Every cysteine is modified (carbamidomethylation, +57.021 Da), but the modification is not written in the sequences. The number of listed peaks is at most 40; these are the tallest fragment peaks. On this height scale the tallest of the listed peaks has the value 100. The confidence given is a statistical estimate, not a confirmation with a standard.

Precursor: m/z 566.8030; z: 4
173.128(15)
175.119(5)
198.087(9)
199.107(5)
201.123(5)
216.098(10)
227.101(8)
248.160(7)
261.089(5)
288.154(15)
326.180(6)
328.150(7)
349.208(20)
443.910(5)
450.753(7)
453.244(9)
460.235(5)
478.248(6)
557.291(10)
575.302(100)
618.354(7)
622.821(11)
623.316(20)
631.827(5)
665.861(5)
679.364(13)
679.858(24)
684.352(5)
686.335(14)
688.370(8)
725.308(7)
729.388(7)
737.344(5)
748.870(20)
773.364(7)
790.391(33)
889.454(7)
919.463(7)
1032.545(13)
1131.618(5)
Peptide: QSKPGEDLKHAALVSQPETTK
Probability: 90%
Modified residues: none
Elemental formula: C97H162N28O34
Explained intensity: 76%
Cleavages seen: 8 of 20
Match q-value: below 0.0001
Measured neutral mass: 2263.183 Da
Labelled peaks: [(248.16, "y2"), (349.21, "y3"), (478.25, "y4"), (575.30, "y5"), (288.15, "y5²⁺"), (790.39, "y7"), (889.45, "y8"), (216.10, "b2"), (631.83, "b12²⁺"), (688.37, "b13²⁺"), (460.24, "y4-H2O"), (557.29, "y5-H2O"), (686.34, "y6-NH3"), (773.36, "y7-NH3"), (198.09, "b2-H2O"), (326.18, "b3-H2O"), (725.31, "b7-NH3"), (622.82, "b12-H2O²⁺"), (623.32, "b12-NH3²⁺"), (679.36, "b13-H2O²⁺"), (679.86, "b13-NH3²⁺"), (729.39, "b14-NH3²⁺"), (199.11, "internal PE-CO"), (227.10, "internal PE"), (328.15, "internal PET")]

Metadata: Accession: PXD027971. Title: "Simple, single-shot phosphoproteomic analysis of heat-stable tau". Species listed for the study: Macaca mulatta and Rattus norvegicus. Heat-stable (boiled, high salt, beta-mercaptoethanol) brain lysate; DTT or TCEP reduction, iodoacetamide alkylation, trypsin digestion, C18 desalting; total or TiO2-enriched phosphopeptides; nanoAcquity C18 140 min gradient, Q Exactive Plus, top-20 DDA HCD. Conditions of this sample: material: dorsolateral prefrontal cortex; time: 25.3 years of age; age group: aged; extract: heat-stable fraction, total lysate (unenriched). The digesting enzyme was trypsin.